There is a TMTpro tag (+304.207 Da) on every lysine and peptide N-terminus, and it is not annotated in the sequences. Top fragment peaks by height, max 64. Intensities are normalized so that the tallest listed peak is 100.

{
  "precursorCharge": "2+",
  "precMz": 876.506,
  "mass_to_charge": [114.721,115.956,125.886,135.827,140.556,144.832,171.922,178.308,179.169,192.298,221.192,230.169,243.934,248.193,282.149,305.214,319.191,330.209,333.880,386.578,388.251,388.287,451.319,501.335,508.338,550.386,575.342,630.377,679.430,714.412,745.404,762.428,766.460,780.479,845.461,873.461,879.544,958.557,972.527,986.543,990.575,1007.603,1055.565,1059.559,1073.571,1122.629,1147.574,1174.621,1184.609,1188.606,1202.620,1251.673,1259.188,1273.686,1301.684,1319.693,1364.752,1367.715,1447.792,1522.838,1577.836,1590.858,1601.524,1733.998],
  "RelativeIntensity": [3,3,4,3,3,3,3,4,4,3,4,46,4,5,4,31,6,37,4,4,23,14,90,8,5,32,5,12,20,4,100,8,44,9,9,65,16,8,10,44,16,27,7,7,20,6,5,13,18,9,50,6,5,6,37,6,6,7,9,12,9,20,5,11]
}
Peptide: T[Dehydrated]LEDQLSEVK
Confidence in the match: highly likely
Lower-ranked matches: none in contention
Explained intensity: 69%; Protein: Myosin-4 (Myh4, Q5SX39); Residues: 1255-1264; Measured neutral mass: 1750.997 Da
Marked peaks: {"451.319": "y1", "550.386": "y2", "679.430": "y3", "766.460": "y4", "879.544": "y5", "1007.603": "y6", "1122.629": "y7", "1251.673": "y8", "1364.752": "y9", "388.251": "b1", "501.335": "b2", "630.377": "b3", "745.404": "b4", "873.461": "b5", "986.543": "b6", "1073.571": "b7", "1202.620": "b8", "1301.684": "b9", "990.575": "y6-NH3", "1055.565": "b7-H2O", "1184.609": "b8-H2O", "845.461": "a5", "1174.621": "a8", "1273.686": "a9", "305.214": "tag ion"}

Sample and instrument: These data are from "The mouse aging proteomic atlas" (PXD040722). The sample was sourced from Mus musculus. Experimental condition: strain: C57BL/6J; genotype: wild type; mixed in run: ages 6, 15, 24 and 30 months. Protein digestion was performed with trypsin. Spectra from Orbitrap Fusion Lumos.